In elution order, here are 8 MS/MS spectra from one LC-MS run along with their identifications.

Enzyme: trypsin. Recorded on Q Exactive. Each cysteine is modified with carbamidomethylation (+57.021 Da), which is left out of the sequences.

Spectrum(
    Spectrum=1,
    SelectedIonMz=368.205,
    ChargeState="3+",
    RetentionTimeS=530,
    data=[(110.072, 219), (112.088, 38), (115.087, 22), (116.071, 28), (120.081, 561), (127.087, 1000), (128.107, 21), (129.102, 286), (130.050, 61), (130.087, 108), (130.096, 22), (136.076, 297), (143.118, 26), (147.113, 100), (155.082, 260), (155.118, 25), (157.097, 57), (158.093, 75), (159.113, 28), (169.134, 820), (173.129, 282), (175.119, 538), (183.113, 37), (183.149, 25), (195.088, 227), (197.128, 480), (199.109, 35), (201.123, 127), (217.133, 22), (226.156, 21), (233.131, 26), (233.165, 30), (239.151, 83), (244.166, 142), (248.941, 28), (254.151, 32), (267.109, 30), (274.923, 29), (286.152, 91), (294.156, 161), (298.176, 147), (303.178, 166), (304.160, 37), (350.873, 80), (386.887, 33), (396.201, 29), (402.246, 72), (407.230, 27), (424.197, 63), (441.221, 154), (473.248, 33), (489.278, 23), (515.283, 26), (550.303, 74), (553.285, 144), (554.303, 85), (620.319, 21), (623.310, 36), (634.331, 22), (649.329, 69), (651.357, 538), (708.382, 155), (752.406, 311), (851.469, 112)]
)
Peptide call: GPPVTPLHER 0.99
Modified residues: none | Stretches of unproven order: G1-P2
Peak labels:
* 110.072 = immonium H
* 112.088 = immonium R-NH3
* 127.087 = a2
* 155.082 = b2
* 158.093 = y1-NH3
* 175.119 = y1
* 286.152 = y2-H2O
* 298.176 = PVT internal
* 304.160 = y2
* 424.197 = y3-NH3
* 441.221 = y3
* 554.303 = y4
* 634.331 = y5-NH3
* 651.357 = y5
* 752.406 = y6
* 851.469 = y7

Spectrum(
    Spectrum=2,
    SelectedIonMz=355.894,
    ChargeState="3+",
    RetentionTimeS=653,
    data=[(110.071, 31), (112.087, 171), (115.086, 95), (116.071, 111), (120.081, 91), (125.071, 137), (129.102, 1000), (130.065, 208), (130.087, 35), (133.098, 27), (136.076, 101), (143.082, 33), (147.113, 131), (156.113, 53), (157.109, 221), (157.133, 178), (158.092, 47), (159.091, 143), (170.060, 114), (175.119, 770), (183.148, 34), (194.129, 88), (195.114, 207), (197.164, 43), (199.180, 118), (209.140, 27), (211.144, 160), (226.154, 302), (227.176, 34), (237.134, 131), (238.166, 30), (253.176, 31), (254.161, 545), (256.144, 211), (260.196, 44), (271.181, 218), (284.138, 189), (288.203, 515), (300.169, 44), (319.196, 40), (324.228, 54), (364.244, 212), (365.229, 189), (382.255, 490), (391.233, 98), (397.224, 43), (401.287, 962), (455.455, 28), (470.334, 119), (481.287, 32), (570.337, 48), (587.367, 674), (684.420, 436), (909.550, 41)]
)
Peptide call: RPKPWLLR 0.99
Modified residues: none | Stretches of unproven order: R1-P2
Peak labels:
* 112.087 = immonium R-NH3
* 157.109 = y1-H2O
* 158.092 = y1-NH3
* 159.091 = immonium W
* 175.119 = y1
* 199.180 = LL-CO internal
* 226.154 = PK internal
* 227.176 = LL internal
* 237.134 = b2-NH3
* 254.161 = b2
* 256.144 = PW-CO internal
* 284.138 = PW internal
* 288.203 = y2
* 300.169 = WL internal
* 364.244 = b3-H2O
* 365.229 = b3-NH3
* 382.255 = b3
* 397.224 = PWL internal
* 401.287 = y3
* 570.337 = y4-NH3
* 587.367 = y4
* 684.420 = y5

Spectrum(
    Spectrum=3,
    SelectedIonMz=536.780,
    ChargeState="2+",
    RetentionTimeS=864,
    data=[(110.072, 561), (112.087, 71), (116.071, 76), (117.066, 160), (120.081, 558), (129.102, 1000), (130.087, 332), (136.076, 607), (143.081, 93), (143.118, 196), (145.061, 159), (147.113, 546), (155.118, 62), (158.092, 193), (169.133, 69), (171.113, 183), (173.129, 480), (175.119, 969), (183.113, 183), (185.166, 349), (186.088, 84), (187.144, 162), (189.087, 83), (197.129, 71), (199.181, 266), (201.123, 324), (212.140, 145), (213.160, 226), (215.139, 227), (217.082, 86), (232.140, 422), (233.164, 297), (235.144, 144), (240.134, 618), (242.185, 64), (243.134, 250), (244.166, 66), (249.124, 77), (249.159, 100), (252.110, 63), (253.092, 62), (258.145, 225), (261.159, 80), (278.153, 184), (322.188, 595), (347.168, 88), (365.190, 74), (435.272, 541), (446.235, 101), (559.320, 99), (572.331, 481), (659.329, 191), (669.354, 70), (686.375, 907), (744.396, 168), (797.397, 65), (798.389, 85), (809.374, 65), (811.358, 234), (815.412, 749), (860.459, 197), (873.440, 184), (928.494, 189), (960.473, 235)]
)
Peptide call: GSLENHLFR 0.99
Modified residues: none | Stretches of unproven order: G1-S2
Peak labels:
* 110.072 = immonium H
* 112.087 = immonium R-NH3
* 117.066 = a2
* 120.081 = immonium F
* 145.061 = b2
* 158.092 = y1-NH3
* 175.119 = y1
* 215.139 = LE-CO internal
* 233.164 = LF-CO internal
* 240.134 = b3-H2O
* 243.134 = LE internal
* 252.110 = NH internal
* 258.145 = b3
* 261.159 = LF internal
* 278.153 = y4-NH3++
* 322.188 = y2
* 435.272 = y3
* 572.331 = y4
* 669.354 = y5-NH3
* 686.375 = y5
* 798.389 = y6-NH3
* 815.412 = y6
* 928.494 = y7
Probably mixed in: LSEGQLVDGR (2+, m/z 537.28): b2 201.123, y2 232.140, y3 347.168, y4 446.235, y5 559.320, y7 744.396, y8 873.440, y9 960.473

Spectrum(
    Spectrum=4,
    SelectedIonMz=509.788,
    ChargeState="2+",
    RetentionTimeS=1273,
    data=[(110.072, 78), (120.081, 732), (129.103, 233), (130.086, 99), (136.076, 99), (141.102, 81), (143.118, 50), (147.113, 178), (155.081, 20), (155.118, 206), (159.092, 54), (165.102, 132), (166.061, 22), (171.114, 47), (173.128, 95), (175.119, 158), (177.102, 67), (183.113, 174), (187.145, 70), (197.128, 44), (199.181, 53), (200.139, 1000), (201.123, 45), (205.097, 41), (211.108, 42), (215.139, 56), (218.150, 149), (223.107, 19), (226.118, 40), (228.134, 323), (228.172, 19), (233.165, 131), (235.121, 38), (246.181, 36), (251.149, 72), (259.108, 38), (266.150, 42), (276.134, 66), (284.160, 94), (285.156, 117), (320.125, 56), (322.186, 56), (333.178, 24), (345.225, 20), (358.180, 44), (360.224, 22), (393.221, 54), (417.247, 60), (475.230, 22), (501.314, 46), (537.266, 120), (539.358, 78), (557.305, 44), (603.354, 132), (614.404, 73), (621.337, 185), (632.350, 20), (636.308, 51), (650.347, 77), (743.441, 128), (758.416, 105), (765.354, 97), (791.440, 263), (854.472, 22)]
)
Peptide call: NIGIGFGNVK 0.99
Modified residues: none | Stretches of unproven order: N1-I2, G5-F6
Peak labels:
* 120.081 = immonium F
* 129.103 = y1-H2O
* 130.086 = y1-NH3
* 143.118 = IG-CO internal
* 147.113 = y1
* 171.114 = IG internal
* 177.102 = GF-CO internal
* 200.139 = a2
* 205.097 = GF internal
* 211.108 = b2-NH3
* 228.134 = b2
* 228.172 = y2-H2O
* 246.181 = y2
* 285.156 = b3
* 360.224 = y3
* 417.247 = y4
* 621.337 = y6
* 791.440 = y8

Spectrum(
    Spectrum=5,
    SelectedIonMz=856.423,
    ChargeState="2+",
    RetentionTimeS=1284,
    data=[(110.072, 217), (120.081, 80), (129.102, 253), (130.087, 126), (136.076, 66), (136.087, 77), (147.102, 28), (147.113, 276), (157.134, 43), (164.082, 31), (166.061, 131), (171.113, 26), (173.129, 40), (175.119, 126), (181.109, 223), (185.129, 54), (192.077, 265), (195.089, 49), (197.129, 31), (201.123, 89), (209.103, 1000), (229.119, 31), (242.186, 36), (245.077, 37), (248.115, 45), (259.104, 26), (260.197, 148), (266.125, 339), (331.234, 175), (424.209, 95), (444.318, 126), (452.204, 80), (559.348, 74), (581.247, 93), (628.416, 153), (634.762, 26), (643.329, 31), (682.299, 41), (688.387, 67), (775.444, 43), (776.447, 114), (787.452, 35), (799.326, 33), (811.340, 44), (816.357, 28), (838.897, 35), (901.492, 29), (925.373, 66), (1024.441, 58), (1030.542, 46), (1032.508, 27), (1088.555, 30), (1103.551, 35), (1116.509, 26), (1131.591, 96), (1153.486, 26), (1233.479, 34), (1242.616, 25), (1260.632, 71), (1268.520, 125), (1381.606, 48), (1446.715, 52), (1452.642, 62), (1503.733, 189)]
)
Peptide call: AHGWETDNVEEIAIK 0.90
Modified residues: none | Stretches of unproven order: A1-H2, D7-E11
Peak labels:
* 110.072 = immonium H
* 129.102 = y1-H2O
* 130.087 = y1-NH3
* 147.113 = y1
* 157.134 = IA-CO internal
* 181.109 = a2
* 185.129 = IA internal
* 195.089 = HG internal
* 201.123 = VE-CO internal
* 209.103 = b2
* 229.119 = VE internal
* 242.186 = y2-H2O
* 248.115 = b3-H2O
* 260.197 = y2
* 266.125 = b3
* 331.234 = y3
* 424.209 = a4
* 444.318 = y4
* 452.204 = b4
* 581.247 = b5
* 634.762 = b11++
* 682.299 = b6
* 1030.542 = y9
* 1131.591 = y10
* 1242.616 = y11-H2O
* 1260.632 = y11
* 1268.520 = b11
* 1381.606 = b12
* 1446.715 = y12
* 1452.642 = b13
* 1503.733 = y13

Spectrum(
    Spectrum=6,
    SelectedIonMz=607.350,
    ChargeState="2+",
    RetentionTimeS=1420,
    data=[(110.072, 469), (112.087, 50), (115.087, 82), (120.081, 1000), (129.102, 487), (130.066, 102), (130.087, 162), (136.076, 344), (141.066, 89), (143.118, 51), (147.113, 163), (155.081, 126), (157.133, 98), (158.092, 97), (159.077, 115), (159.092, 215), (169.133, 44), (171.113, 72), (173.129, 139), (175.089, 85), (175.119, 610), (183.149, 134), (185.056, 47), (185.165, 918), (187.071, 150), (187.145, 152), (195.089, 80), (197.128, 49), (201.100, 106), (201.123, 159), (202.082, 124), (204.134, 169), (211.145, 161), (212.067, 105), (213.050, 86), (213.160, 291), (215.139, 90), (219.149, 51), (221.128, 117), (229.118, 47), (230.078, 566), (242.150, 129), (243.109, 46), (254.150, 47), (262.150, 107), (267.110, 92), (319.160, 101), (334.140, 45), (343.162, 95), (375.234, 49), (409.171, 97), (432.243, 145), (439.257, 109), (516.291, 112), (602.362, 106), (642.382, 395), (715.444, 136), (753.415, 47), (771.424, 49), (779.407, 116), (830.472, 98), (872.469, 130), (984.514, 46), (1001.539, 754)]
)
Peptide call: VIGNDLNLISR 0.99
Modified residues: none | Stretches of unproven order: V1-I2, G3-N4, N7-L8
Peak labels:
* 112.087 = immonium R-NH3
* 158.092 = y1-NH3
* 175.119 = y1
* 185.165 = a2
* 213.160 = b2
* 262.150 = y2
* 343.162 = NDL internal
* 375.234 = y3
* 602.362 = y5
* 715.444 = y6
* 830.472 = y7
* 984.514 = y9-NH3
* 1001.539 = y9

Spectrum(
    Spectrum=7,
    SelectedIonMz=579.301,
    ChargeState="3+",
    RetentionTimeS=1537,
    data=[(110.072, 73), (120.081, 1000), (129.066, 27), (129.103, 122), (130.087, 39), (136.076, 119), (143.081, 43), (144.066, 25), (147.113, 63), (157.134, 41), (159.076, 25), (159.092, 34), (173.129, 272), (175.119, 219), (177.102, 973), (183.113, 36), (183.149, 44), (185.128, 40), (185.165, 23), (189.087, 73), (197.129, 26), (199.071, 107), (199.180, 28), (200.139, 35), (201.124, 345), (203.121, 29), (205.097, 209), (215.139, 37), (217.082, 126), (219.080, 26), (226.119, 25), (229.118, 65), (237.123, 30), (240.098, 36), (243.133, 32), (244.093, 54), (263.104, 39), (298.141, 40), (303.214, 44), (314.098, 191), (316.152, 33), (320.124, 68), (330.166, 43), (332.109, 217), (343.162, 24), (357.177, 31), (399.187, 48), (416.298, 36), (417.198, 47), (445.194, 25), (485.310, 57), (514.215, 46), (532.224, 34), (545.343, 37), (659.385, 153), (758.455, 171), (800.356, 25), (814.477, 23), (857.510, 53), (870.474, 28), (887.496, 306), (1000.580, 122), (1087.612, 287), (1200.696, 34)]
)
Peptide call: GFDTDISIEVNEIKR 0.99
Modified residues: none | Stretches of unproven order: G1-F2, T4-D5
Peak labels:
* 120.081 = immonium F
* 173.129 = IS-CO internal
* 175.119 = y1
* 177.102 = a2
* 183.113 = IS-H2O internal
* 189.087 = DT-CO internal
* 199.071 = DT-H2O internal
* 200.139 = y3-NH3++
* 201.124 = IS internal
* 205.097 = b2
* 215.139 = IE-CO internal
* 217.082 = DT internal
* 229.118 = DI internal
* 243.133 = IE internal
* 244.093 = NE internal
* 263.104 = FD internal
* 298.141 = DIS-H2O internal
* 303.214 = y2
* 314.098 = DTD-H2O internal
* 316.152 = DIS internal
* 320.124 = b3
* 330.166 = TDI internal
* 332.109 = DTD internal
* 343.162 = EVN internal
* 357.177 = NEI internal
* 416.298 = y3
* 417.198 = TDIS internal
* 445.194 = DTDI internal
* 545.343 = y4
* 659.385 = y5
* 758.455 = y6
* 870.474 = y7-NH3
* 887.496 = y7
* 1000.580 = y8
* 1087.612 = y9
* 1200.696 = y10

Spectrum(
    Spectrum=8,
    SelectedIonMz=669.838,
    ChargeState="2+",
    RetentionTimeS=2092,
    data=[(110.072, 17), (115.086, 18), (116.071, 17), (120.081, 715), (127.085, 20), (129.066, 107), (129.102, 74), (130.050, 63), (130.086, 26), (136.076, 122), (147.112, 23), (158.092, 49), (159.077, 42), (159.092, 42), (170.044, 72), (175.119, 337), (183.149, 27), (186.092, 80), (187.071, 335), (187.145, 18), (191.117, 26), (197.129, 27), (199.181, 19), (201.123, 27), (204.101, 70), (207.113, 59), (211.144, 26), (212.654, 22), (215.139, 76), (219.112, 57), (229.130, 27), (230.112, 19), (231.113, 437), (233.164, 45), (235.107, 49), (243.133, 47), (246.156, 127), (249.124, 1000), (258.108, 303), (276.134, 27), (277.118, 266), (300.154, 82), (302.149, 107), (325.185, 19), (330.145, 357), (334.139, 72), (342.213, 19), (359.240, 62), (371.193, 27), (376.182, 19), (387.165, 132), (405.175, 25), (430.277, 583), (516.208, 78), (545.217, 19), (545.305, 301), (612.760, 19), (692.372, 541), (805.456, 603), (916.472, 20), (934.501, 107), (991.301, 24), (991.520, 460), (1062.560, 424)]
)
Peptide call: EFAGELFDALAR 0.99
Modified residues: none | Stretches of unproven order: E1-F2
Peak labels:
* 120.081 = immonium F
* 129.066 = AG internal
* 158.092 = y1-NH3
* 159.077 = GE-CO internal
* 175.119 = y1
* 187.071 = GE internal
* 191.117 = FA-CO internal
* 215.139 = EL-CO internal
* 219.112 = FA internal
* 229.130 = y2-NH3
* 243.133 = EL internal
* 246.156 = y2
* 249.124 = a2
* 258.108 = AGE internal
* 276.134 = FAG internal
* 277.118 = b2
* 300.154 = GEL internal
* 330.145 = b3-H2O
* 334.139 = FDA internal
* 342.213 = y3-NH3
* 359.240 = y3
* 371.193 = AGEL internal
* 387.165 = b4-H2O
* 405.175 = b4
* 430.277 = y4
* 516.208 = b5-H2O
* 545.305 = y5
* 692.372 = y6
* 805.456 = y7
* 934.501 = y8
* 991.520 = y9
* 1062.560 = y10